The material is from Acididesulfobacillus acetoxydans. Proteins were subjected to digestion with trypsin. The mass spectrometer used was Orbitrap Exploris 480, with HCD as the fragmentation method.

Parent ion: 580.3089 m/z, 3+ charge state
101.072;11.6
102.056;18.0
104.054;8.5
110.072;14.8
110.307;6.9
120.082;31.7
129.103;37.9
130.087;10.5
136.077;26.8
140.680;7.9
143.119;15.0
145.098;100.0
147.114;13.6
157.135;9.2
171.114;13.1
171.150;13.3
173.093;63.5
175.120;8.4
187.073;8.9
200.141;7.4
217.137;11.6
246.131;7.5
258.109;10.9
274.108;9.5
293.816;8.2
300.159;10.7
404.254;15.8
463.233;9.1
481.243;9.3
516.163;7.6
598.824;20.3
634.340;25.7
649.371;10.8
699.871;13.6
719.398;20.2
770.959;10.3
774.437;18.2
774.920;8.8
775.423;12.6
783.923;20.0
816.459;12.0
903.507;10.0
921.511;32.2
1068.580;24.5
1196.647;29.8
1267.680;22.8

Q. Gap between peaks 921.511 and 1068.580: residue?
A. Spacing 147.069 -> phenylalanine (F), residue mass 147.068.

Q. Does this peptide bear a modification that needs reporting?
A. No modifications to list.

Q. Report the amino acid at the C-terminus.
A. K, that is, lysine.

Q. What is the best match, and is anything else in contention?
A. TAEGLAGAFFEQIKEK
Estimated probability: 99%
Other candidates: nothing close

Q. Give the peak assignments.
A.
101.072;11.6 Imm-Q
102.056;18.0 Imm-E
104.054;8.5 unknown
110.072;14.8 unknown
110.307;6.9 unknown
120.082;31.7 Imm-F
129.103;37.9 y1-H2O
130.087;10.5 y1-NH3
136.077;26.8 unknown
140.680;7.9 unknown
143.119;15.0 internal GL-CO
145.098;100.0 a2
147.114;13.6 y1
157.135;9.2 unknown
171.114;13.1 internal GL
171.150;13.3 unknown
173.093;63.5 b2
175.120;8.4 unknown
187.073;8.9 internal EG
200.141;7.4 unknown
217.137;11.6 unknown
246.131;7.5 unknown
258.109;10.9 internal EQ
274.108;9.5 unknown
293.816;8.2 unknown
300.159;10.7 internal EGL
404.254;15.8 y3
463.233;9.1 unknown
481.243;9.3 unknown
516.163;7.6 unknown
598.824;20.3 y10^2
634.340;25.7 y11^2
649.371;10.8 unknown
699.871;13.6 unknown
719.398;20.2 y13^2
770.959;10.3 unknown
774.437;18.2 y6
774.920;8.8 y14-H2O^2
775.423;12.6 y14-H2O^2+i
783.923;20.0 y14^2
816.459;12.0 unknown
903.507;10.0 y7-H2O
921.511;32.2 y7
1068.580;24.5 y8
1196.647;29.8 y10
1267.680;22.8 y11

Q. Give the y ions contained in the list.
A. y1, y3, y6, y7, y8, y10, y11, y13 and y14.